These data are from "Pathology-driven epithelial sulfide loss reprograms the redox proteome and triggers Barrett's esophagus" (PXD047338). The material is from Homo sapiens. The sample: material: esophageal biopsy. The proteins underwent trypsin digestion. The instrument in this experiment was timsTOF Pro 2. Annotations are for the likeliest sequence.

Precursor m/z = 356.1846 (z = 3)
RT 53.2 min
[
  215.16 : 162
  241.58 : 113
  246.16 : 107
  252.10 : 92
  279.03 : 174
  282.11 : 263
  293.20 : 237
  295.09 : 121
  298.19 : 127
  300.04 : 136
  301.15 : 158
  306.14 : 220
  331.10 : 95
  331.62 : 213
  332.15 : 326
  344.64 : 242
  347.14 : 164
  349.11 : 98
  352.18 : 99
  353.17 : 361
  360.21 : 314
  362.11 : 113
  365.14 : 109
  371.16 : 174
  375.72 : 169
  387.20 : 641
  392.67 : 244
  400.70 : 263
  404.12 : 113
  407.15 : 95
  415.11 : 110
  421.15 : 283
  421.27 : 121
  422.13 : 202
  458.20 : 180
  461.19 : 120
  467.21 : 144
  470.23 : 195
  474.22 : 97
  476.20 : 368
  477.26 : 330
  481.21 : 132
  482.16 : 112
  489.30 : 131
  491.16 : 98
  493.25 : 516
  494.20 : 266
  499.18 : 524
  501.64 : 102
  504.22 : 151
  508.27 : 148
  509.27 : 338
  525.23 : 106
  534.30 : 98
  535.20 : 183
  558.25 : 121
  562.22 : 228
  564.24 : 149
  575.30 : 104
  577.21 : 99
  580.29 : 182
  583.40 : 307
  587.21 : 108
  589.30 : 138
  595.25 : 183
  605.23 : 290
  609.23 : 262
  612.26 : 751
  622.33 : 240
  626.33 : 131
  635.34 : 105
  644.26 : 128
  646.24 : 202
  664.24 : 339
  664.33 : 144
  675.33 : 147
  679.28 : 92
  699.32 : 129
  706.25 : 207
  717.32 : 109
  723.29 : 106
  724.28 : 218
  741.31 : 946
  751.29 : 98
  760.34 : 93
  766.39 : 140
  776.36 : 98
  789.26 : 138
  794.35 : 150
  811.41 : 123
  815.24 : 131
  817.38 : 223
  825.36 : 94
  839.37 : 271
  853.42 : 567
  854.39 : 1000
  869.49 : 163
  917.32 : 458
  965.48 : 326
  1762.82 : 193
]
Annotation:
246.16: y2 +AR
499.18: y4 +D(+23.96)N
612.26: y5 +I
741.31: y6 +E
371.16: y6^2
854.39: y7 +L
482.16: y4-NH3
241.58: y4-NH3^2
595.25: y5-NH3
723.29: y6-H2O
724.28: y6-NH3
Likeliest peptide: VILEIDNAR + an aluminium ion in place of three protons (+23.958 Da) (site open)
Assignment confidence: 90%